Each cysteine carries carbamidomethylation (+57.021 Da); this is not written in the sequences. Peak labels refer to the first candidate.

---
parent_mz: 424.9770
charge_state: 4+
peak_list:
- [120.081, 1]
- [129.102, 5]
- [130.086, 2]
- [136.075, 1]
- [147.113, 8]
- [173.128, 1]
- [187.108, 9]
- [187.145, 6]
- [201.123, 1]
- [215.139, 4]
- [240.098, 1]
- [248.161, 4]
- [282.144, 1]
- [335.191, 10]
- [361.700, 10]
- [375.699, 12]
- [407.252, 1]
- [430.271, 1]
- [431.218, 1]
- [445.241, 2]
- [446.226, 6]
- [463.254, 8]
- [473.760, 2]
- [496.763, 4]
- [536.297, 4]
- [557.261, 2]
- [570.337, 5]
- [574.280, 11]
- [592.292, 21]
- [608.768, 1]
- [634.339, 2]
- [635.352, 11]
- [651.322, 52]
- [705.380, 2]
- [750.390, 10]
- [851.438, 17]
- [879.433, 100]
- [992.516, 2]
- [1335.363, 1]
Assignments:
| m/z | ion |
|---|---|
| 879.433 | b7 |
| 651.322 | b5 |
| 592.292 | y5 |
| 851.438 | a7 |
| 375.699 | b6(2+) |
| 574.280 | y5-18 |
| 750.390 | b6 |
| 335.191 | y3 |
| 147.113 | y1 |
| 463.254 | y4 |
| 446.226 | y4-17 |
| 129.102 | y1-18 |
| 496.763 | b8(2+) |
| 536.297 | b4 |
| 248.161 | y2 |
| 445.241 | y4-18 |
| 992.516 | b8 |
| 705.380 | y6 |
| 130.086 | y1-17 |
| 431.218 | b7-18(2+) |
| 407.252 | b3 |
Candidates, best first:
1. RLHEDVEIIEQSTK: very high
Elemental formula: C72H121N21O26
Precursor error: -0.2 ppm
Explained intensity: 82%
Backbone bonds with an ion: 11 of 13
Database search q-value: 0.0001
Source protein: RNA helicase (LOC113502214, A0A7E5WGD4)
Location: 46-59
Organism: Trichoplusia ni
Measured neutral mass: 1695.879 Da

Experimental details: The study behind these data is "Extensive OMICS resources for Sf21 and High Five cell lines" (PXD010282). The study's record names Spodoptera frugiperda and Trichoplusia ni. Experimental condition: strain: High Five; material: cells; extract: tryptic peptides, high pH reversed-phase prefractionated; method: MaxQuant Andromeda peak list, HCD FTMS. Digestion: trypsin. Note that fragments of known charge are reported as if singly charged.